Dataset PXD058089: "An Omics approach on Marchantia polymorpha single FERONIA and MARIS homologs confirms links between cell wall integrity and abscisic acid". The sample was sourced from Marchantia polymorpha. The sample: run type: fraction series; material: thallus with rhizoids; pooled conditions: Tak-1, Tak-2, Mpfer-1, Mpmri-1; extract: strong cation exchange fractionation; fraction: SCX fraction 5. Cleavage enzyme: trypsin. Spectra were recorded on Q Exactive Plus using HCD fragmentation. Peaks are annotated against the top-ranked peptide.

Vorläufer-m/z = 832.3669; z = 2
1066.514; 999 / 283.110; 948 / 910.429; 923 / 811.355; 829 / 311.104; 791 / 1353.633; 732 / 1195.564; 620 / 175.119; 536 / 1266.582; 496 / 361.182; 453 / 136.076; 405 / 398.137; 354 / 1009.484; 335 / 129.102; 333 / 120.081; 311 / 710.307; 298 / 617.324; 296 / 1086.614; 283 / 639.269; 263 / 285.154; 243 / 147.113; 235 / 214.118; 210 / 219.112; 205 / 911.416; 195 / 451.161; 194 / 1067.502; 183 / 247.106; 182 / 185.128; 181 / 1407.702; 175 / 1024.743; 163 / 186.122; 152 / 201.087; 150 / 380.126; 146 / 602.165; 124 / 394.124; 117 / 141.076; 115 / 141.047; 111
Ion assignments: 175.119: y1, 361.182: y3, 639.269: y5, 710.307: y6, 811.355: y7, 910.429: y8, 1009.484: y9, 1066.514: y10, 1195.564: y11, 1266.582: y12, 1353.633: y13, 311.104: b2, 398.137: b3, 247.106: b2-CH4SO, 380.126: b3-H2O, 451.161: b4-H2O, 283.110: a2, 201.087: internal-AE, 136.076: imm(Y)
Peptide: M(ox)YSAEGVVTAYDGER (confidence 99%)
Modifications: oxidation on M1
Chemical formula: C70H106N18O27S
Calculated mass: 1662.7196 Da
Organism: Marchantia polymorpha
Observed mass: 1662.719 Da
Peptide ends: one end was not made by the enzyme